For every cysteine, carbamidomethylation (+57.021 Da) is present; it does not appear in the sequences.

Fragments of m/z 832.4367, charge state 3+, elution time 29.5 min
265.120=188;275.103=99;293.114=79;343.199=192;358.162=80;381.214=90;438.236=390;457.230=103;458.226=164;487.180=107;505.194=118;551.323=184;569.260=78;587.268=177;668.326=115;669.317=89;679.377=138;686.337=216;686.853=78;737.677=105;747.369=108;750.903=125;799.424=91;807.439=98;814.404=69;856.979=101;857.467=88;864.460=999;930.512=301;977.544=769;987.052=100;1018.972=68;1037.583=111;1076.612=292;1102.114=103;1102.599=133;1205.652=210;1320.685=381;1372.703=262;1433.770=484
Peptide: EYETIFLVKPDLTDDNVDKLK (90%)
Modifications: none
Molecular formula: C113H179N25O38
Error: +1.6 ppm
Share of listed intensity explained: 22%
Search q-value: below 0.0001
Taxon: Myxococcus xanthus
Observed mass: 2494.288 Da
Order not shown by the fragments: E1-Y2, L7-V8, P10-K21
Peak assignments:
265.120=188 (a2);275.103=99 (b2-H2O);293.114=79 (b2);343.199=192 (none);358.162=80 (none);381.214=90 (none);438.236=390 (none);457.230=103 (none);458.226=164 (none);487.180=107 (none);505.194=118 (b4-H2O);551.323=184 (none);569.260=78 (none);587.268=177 (none);668.326=115 (none);669.317=89 (none);679.377=138 (none);686.337=216 (none);686.853=78 (y12^2);737.677=105 (none);747.369=108 (none);750.903=125 (y13^2);799.424=91 (none);807.439=98 (none);814.404=69 (none);856.979=101 (y15^2);857.467=88 (none);864.460=999 (none);930.512=301 (y16^2);977.544=769 (none);987.052=100 (y17^2);1018.972=68 (none);1037.583=111 (y18^2);1076.612=292 (none);1102.114=103 (y19^2);1102.599=133 (none);1205.652=210 (none);1320.685=381 (none);1372.703=262 (y12);1433.770=484 (none)
Probably mixed in: TQLDEVLGQQIGFSK (2+), giving 343.20 b3, 381.21 y3, 438.24 y4, 458.23 b4, 551.32 y5, 587.27 b5, 679.38 y6, 686.34 b6, 799.42 b7, 807.44 y7, 864.46 y8, 977.54 y9, 1076.61 y10, 1205.65 y11, 1320.69 y12, 1433.77 y13

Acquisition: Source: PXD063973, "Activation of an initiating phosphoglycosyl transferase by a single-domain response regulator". Sample species: Myxococcus xanthus DK 1622. Experimental condition: strain: DK1622 background; material: cells. Digestion of the proteins employed trypsin. Fragmentation was carried out by HCD, with Orbitrap Exploris 480 as the instrument.